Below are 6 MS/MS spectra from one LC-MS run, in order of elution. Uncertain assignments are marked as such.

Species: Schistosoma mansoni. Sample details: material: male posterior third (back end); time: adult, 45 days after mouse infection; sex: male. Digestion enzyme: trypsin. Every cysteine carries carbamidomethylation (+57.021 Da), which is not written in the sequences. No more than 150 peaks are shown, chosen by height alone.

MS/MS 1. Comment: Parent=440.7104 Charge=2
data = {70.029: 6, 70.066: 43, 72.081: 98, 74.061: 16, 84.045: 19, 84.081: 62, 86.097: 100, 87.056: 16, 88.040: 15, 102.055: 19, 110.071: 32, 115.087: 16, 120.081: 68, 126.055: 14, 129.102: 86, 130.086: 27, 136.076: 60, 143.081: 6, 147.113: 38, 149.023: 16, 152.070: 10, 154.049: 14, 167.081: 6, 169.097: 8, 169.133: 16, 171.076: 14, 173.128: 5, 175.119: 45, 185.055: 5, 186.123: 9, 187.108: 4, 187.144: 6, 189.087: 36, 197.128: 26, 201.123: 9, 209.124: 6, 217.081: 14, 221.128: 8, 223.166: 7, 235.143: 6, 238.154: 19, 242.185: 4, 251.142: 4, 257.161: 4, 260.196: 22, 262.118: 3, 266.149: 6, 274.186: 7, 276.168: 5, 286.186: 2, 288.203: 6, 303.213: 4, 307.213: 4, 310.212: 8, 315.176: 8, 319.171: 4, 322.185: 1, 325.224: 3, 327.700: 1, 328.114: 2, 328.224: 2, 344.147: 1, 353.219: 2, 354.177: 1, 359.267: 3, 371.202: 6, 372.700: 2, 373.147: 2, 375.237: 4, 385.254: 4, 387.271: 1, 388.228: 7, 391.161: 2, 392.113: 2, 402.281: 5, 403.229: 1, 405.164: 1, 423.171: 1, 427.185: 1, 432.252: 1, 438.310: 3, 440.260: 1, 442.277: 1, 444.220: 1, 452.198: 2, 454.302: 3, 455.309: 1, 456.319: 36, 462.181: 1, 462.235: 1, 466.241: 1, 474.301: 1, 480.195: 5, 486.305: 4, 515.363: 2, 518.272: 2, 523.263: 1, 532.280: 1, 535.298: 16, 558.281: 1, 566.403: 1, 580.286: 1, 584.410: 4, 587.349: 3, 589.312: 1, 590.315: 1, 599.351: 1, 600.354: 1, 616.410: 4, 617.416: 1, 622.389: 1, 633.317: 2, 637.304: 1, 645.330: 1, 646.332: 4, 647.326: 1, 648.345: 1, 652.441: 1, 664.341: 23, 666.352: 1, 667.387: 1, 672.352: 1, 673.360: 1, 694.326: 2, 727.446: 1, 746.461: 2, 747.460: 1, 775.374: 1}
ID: SEEFNVR 99%
Calculated mass: 879.4086 Da; Cleavages seen: 5 of 6; From protein: Choline transporter-like protein (A0A5K4F551); Protein's organism: Schistosoma mansoni; Measured neutral mass: 879.406 Da; Stretches of unproven order: S1-E2
Fragment annotation:
imm. V	72.081
imm. E-18	84.045
imm. N	87.056
imm. E	102.055
imm. F	120.081
y1	175.119
a2	189.087
b2	217.081
y2-17	257.161
y2	274.186
b3-18	328.114
y3-17	371.202
internal EFN-18	373.147
y3	388.228
internal EFN	391.161
y4-17	518.272
y4	535.298
y5-18	646.332
y5	664.341
y6-18	775.374
Probable co-eluting peptide: HGGGGGGFGGGGFGSR/3 at m/z 440.87, with y3 319.171, b6 423.171, y4 466.241, b7 480.195, y5 523.263, y6 580.286, y7 637.304, y8 694.326

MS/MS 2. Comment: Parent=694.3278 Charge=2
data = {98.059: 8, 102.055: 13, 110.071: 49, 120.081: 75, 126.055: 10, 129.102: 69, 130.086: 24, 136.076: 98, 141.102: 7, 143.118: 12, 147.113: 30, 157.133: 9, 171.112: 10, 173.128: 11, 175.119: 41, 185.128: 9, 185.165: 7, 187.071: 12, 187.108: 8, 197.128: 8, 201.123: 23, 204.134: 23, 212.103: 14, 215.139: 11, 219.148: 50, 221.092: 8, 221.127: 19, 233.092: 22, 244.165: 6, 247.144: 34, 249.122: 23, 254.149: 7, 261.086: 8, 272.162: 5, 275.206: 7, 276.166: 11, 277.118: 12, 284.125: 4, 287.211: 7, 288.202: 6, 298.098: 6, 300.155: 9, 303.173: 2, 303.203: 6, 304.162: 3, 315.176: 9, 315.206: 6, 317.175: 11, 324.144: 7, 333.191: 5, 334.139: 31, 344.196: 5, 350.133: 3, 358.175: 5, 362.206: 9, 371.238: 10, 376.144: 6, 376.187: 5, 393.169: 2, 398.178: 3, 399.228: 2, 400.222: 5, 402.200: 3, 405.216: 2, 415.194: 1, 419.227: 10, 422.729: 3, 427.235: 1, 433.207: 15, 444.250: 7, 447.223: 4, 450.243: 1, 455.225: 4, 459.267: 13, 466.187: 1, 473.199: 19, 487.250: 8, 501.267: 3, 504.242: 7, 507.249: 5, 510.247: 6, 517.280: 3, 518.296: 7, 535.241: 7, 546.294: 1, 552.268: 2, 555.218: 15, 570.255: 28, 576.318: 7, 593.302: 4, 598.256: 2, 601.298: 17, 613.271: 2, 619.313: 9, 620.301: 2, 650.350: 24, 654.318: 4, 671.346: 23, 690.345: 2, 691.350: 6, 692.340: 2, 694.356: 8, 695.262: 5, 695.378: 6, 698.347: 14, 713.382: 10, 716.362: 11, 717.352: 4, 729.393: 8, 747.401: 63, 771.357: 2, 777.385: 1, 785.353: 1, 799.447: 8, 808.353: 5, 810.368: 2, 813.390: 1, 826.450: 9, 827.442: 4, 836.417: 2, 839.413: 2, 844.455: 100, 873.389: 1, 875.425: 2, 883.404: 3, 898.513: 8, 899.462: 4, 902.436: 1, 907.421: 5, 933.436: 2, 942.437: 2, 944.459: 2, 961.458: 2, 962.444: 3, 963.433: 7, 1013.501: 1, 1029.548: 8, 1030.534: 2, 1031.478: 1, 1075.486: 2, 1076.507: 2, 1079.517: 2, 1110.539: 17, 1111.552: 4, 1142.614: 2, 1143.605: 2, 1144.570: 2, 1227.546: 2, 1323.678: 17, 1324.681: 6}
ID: YNPNWHCIVGK 90%
Calculated mass: 1386.6503 Da; Cleavages seen: 8 of 10; From protein: Probable dynein light chain (Q94748); Protein's organism: Schistosoma mansoni; Measured neutral mass: 1386.641 Da; Stretches of unproven order: Y1-N2, C7-I8
Fragment annotation:
imm. H	110.071
y1-18	129.102
y1-17	130.086
imm. Y	136.076
y1	147.113
y2-17	187.108
y2	204.134
b2-17	261.086
y3	303.203
y8^2	507.249
y5	576.318
y6	713.382
y7	899.462
y8	1013.501
y9	1110.539
y9 13C	1111.552

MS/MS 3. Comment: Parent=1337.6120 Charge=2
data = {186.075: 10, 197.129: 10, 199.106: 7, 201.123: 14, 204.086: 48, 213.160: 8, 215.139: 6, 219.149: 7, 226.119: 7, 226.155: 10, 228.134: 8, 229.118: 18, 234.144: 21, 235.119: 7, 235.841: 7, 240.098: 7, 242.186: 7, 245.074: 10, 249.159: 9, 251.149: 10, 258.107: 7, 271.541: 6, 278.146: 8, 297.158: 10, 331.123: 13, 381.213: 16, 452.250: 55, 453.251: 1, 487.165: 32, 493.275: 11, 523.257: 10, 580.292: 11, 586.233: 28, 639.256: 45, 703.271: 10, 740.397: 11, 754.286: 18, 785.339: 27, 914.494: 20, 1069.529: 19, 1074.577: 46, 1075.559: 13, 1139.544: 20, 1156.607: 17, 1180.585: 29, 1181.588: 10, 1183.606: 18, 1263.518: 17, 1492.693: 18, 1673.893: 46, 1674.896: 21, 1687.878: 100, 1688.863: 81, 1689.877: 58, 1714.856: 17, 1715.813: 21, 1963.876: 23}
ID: SDQEVGM[Oxidation]YSHDNIICGITSVAFSK 60%
Measured neutral mass: 2673.209 Da
Fragment annotation:
y2	234.144
b3	331.123
y3	381.213
y4	452.250
y4 13C	453.251
y10	1069.529

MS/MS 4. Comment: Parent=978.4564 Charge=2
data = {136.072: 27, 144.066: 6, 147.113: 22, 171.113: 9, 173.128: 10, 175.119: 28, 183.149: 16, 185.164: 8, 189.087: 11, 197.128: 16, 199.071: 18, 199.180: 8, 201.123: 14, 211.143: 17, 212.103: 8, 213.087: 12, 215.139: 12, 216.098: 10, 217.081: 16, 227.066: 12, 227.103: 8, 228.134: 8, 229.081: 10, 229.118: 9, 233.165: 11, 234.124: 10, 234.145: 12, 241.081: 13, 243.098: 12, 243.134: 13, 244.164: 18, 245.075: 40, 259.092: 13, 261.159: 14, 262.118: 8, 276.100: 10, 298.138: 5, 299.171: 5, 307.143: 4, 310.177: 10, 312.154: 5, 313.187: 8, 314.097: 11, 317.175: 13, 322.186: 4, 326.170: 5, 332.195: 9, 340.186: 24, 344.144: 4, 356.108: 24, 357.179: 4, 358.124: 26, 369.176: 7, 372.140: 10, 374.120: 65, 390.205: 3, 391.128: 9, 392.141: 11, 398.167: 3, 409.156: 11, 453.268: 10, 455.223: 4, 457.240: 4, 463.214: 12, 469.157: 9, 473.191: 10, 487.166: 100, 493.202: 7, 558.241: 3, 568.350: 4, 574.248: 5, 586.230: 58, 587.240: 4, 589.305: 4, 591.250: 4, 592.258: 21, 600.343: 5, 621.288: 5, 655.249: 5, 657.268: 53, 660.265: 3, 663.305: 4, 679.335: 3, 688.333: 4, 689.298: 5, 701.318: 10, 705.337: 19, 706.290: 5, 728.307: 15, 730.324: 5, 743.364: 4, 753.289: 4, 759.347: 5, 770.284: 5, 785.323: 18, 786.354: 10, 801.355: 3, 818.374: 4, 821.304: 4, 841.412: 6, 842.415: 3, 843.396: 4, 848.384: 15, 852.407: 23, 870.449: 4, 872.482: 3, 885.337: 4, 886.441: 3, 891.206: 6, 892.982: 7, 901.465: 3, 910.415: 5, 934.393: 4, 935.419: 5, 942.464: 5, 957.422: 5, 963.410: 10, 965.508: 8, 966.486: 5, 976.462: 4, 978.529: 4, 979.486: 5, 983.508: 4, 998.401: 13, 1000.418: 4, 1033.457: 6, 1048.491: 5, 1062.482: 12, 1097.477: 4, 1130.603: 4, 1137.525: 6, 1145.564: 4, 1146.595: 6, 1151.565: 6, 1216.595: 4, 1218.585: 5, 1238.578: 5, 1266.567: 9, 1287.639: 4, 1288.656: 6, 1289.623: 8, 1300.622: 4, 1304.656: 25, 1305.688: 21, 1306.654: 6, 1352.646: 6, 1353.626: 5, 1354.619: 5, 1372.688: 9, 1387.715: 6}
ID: NFM[Oxidation]QDPLEIFIENDSK 90%
Calculated mass: 1954.8982 Da; Cleavages seen: 10 of 15; From protein: RNA helicase (G4V6L7); Protein's organism: Schistosoma mansoni; Measured neutral mass: 1954.898 Da; Stretches of unproven order: N1-F2, Q4-D5, P6-E8, N13-D14
Fragment annotation:
y1	147.113
a2	234.124
y2	234.145
b2	262.118
b3	409.156
y4	463.214
y5-18	574.248
y5	592.258
y6	705.337
y7	852.407
y8	965.508
y11-17	1287.639
y11	1304.656

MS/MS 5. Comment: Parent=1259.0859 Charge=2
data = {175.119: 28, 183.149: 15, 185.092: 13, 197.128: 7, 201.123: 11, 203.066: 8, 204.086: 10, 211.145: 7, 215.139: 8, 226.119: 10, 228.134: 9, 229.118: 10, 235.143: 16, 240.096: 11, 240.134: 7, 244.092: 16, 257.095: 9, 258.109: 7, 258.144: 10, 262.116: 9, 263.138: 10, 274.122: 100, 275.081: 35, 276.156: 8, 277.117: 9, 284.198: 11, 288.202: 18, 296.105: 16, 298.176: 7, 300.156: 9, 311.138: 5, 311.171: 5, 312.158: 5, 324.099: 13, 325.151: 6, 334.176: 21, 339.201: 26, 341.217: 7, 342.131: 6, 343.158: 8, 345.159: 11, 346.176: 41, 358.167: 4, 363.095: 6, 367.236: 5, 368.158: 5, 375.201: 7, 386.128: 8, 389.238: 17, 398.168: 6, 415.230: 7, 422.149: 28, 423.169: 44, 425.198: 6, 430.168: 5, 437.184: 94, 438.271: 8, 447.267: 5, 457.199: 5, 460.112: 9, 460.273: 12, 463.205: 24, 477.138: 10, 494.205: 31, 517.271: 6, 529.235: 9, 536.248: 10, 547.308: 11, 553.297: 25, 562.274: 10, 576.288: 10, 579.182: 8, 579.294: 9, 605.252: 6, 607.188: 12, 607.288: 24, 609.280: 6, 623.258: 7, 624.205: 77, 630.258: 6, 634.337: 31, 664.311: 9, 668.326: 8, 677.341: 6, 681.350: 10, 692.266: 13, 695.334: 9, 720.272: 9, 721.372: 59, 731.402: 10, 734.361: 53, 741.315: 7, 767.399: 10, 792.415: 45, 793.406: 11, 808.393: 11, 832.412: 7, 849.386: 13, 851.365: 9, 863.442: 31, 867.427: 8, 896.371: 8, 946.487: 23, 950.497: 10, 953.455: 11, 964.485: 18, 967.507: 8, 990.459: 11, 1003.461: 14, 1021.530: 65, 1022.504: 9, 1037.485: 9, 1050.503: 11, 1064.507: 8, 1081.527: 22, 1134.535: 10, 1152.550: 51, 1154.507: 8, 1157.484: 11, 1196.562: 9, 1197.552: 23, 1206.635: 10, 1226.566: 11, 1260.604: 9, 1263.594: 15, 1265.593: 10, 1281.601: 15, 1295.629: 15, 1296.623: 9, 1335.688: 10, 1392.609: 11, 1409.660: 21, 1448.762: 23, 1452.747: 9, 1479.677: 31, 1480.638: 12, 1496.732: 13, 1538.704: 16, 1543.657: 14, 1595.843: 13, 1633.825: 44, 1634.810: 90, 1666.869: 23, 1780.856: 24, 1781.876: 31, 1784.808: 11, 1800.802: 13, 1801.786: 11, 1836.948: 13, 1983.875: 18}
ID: SDCNFIFPIQVDQWVDKYDK 90%
Calculated mass: 2516.1682 Da; Cleavages seen: 14 of 19; From protein: 16 kDa calcium-binding protein (A0A5K4F4R6); Protein's organism: Schistosoma mansoni; Measured neutral mass: 2516.157 Da; Stretches of unproven order: S1-D2, P8-Q10, Y18-K20
Fragment annotation:
b2	203.066
b3	363.095
y3	425.198
b4-17	460.112
b4	477.138
y4	553.297
b5-17	607.188
b5	624.205
y5	668.326
b6-17	720.272
y6	767.399
y13-18^2	808.393
y7	953.455
y8-17	1064.507
y8	1081.527
y9	1196.562
y10	1295.629
y10 13C	1296.623
y13	1633.825
y14	1780.856

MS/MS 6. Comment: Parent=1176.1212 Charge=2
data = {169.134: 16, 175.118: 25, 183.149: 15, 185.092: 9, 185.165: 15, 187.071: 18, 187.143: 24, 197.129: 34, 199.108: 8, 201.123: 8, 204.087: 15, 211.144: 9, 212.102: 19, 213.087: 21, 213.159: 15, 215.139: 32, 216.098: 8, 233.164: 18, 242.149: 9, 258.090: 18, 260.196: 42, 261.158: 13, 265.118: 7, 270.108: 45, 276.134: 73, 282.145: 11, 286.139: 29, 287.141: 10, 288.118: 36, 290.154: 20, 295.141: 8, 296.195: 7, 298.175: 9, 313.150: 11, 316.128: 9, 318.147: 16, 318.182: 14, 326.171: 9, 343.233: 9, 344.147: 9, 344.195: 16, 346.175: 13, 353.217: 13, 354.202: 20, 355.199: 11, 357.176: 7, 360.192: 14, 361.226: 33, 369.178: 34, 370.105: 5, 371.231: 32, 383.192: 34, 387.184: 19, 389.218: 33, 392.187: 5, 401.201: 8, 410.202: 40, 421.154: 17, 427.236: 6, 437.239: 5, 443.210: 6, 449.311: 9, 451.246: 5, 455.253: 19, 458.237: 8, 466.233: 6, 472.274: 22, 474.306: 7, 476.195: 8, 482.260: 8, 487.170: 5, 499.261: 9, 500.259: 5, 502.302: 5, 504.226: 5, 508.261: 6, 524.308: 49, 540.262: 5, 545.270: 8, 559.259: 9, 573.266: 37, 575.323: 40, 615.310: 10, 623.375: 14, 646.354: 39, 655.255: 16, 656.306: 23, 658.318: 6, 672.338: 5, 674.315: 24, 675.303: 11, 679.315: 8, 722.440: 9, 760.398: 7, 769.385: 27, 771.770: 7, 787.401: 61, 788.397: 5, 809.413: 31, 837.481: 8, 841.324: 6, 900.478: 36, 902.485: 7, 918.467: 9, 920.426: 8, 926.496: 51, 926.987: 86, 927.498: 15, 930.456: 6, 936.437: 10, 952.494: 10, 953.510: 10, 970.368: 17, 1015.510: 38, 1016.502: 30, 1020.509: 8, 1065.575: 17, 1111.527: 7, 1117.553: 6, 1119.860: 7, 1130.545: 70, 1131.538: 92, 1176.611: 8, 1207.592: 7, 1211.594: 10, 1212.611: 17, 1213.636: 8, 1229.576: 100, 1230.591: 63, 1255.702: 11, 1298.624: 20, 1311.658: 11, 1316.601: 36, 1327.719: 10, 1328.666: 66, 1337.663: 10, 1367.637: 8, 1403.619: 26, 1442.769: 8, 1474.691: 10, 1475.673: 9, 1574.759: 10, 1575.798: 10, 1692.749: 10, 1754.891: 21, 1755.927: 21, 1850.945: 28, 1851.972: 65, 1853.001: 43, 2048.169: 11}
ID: VGETLPPSQYTILDDVVYTIK 90%
Calculated mass: 2350.2308 Da; Cleavages seen: 12 of 20; From protein: Dolichyl-diphosphooligosaccharide--protein glycosyltransferase 48 kDa subunit (G4V7R9); Protein's organism: Schistosoma mansoni; Measured neutral mass: 2350.228 Da; Stretches of unproven order: V1-E3, P7-Q9, Y10-I12, Y18-T19, I20-K21
Fragment annotation:
y2	260.196
b3	286.139
b3 13C	287.141
y3-18	343.233
b4-18	369.178
b4	387.184
b5-18	482.260
y4	524.308
y5	623.375
y6	722.440
y7	837.481
y16^2	926.496
y8	952.494
y9	1065.575
y12	1442.769
y15	1754.891
y16	1851.972